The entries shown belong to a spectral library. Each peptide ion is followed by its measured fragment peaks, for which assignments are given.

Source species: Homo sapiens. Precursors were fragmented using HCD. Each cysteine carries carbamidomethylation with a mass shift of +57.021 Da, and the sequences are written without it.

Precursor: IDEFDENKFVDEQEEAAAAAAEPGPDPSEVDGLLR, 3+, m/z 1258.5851
120.081 4 [F immonium]
175.118 7 [y1]
201.086 5 [internal-EA]
214.118 7 [internal-AAA]
245.076 5 [internal-DE]
258.107 4 [internal-EQ]
270.108 6 [internal-GPD]
343.161 4 [internal-EAAA]
367.161 23 [internal-PGPD]
435.272 8
458.310 22 [y4]
493.266 4 [y9(2+)]
599.316 6 [y11(2+)]
627.820 4 [y12(2+)]
672.399 6 [y6]
676.348 76 [y13(2+)]
740.862 5 [y14(2+)]
934.383 5 [b15(2+)]
969.464 7
969.905 7 [b16(2+)]
985.534 68 [y9]
987.525 6
991.424 5 [b8]
1005.422 5 [b17(2+)]
1040.941 5 [b18(2+)]
1076.481 7 [b19(2+)]
1138.525 5 [b9]
1197.599 7 [y11]
1237.581 11 [b10]
1238.544 5
1240.550 4
1254.641 8 [y12]
1351.690 100 [y13]
1462.694 5 [y14-18]
1480.702 7 [y14]
1481.670 5 [b12]
1551.750 7 [y15]
1622.770 5 [y16]
1788.964 11
1789.944 8
Certainty: 99%

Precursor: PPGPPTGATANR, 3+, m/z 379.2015
110.072 36
120.081 41
127.087 13 [internal-PG-28]
129.103 28
147.113 15
155.082 20 [internal-PG]
169.061 14
173.129 17
175.120 57 [y1]
186.088 43 [internal-AN]
246.158 13
251.146 27
252.135 33 [b3]
254.151 16
265.143 22
279.657 20
289.163 27 [y2]
293.654 18
349.188 100 [b4]
359.241 45
360.200 62 [y3]
414.249 16
423.235 14
433.729 25 [y9-18(2+)]
442.215 16
460.289 85
461.245 81 [y4]
479.779 13
514.275 14 [y5-18]
520.258 18
532.285 20 [y5]
571.297 34 [y6-18]
573.374 47
586.297 14 [b7-18]
589.307 46 [y6]
604.312 32 [b7]
618.303 25
672.344 15 [y7-18]
689.339 36
769.397 20 [y8-18]
Certainty: 99%

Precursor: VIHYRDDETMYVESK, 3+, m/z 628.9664
110.072 78 [H immonium]
120.081 20
129.103 88 [y1-18]
130.087 27 [y1-17]
136.076 58 [Y immonium]
143.082 35
147.113 42 [y1]
166.061 18
175.119 37
185.165 66 [a2]
191.085 18
216.133 23 [y2-18]
219.080 19
234.145 100 [y2]
251.150 51 [internal-IH]
263.138 20 [internal-YV]
315.204 30
345.178 37 [y3-18]
347.180 22
365.191 19
414.213 20 [internal-IHY]
450.220 17 [b7(2+)]
462.255 19 [y4]
466.239 20
496.994 17
516.298 35
524.710 17
558.249 80 [y13(3+)]
565.270 20 [b9(2+)]
579.804 23
580.306 30
606.237 34
610.320 18
625.316 23 [y5]
656.275 18
687.287 17
768.337 47 [y12(2+)]
836.867 80 [y13(2+)]
854.387 19
995.513 38
Certainty: 99%

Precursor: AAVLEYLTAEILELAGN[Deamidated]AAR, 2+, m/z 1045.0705
120.081 56
136.076 48 [Y immonium]
159.091 11
175.119 20 [y1]
185.128 12 [internal-LA]
197.127 11
201.124 13
227.266 18
242.149 67 [b3]
243.133 19 [internal-LE]
244.092 13 [internal-AGN[Deamidated]]
258.108 17 [internal-N[Deamidated]AA]
314.135 12
314.170 12 [internal-AEI]
317.194 94 [y3]
355.235 17 [b4]
412.264 19
439.161 15
484.276 18 [b5]
489.241 94 [y5]
510.202 48
560.276 61 [y6]
609.270 52
647.348 12 [b6]
673.360 43 [y7]
760.423 20 [b7]
774.389 13
785.398 12
793.391 22
802.400 40 [y8]
803.389 19
914.501 14 [b9-18]
915.488 69 [y9]
1026.513 15
1028.566 50 [y10]
1157.621 66 [y11]
1228.644 69 [y12]
1329.698 100 [y13]
1442.790 43 [y14]
1606.848 19
Certainty: 99%